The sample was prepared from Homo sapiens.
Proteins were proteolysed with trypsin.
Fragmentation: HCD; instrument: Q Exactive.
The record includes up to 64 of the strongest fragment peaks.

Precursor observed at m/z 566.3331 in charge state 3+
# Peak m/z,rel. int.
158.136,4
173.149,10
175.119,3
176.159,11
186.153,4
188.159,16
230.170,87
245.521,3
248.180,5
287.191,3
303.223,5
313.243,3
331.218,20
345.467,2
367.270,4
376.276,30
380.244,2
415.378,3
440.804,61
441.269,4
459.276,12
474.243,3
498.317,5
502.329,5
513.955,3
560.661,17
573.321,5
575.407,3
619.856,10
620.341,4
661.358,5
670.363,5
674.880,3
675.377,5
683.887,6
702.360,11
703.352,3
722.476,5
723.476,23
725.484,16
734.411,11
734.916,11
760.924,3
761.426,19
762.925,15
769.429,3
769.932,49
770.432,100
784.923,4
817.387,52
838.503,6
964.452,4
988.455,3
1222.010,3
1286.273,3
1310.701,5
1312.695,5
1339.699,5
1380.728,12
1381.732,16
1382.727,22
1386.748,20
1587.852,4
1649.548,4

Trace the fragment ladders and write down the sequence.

The precursor m/z of 566.3331 at charge 3+ translates to a neutral mass of 1695.977 Da.

The b series is read from the N-terminus and starts from a proton (1.007):
b1 331.218: +330.211 = T with the terminal +229.16
b2 459.276: +128.058 = Q
b3 573.321: +114.045 = N
b4 702.360: +129.039 = E
b5 817.387: +115.027 = D
b6 964.452: +147.065 = F
The whole peptide (MH+ - H2O) lies 714.52 above the last b ion, matching tentatively K(+229.16) + K(+229.16)

Partial sequence: [TMT6plex]-TQNEDF<gap 714.52>.

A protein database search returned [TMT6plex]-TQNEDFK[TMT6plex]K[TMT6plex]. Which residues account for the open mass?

714.52 Da is K[TMT6plex]K[TMT6plex], whose residues add up to 714.516.
Whole peptide: calculated 1695.976 Da, measured 1695.977.

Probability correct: 0.99
Peak labels: 230.170: intact tag; 303.223: a1; 331.218: b1; 367.270: y2^2+; 376.276: y1; 440.804: y3^2+; 441.269: b2-H2O; 459.276: b2; 498.317: y4^2+; 560.661: parent-NH3^3+; 573.321: b3; 619.856: y6^2+; 661.358: b7^2+; 674.880: y7-H2O^2+; 675.377: y7-NH3^2+; 683.887: y7^2+; 702.360: b4; 817.387: b5; 964.452: b6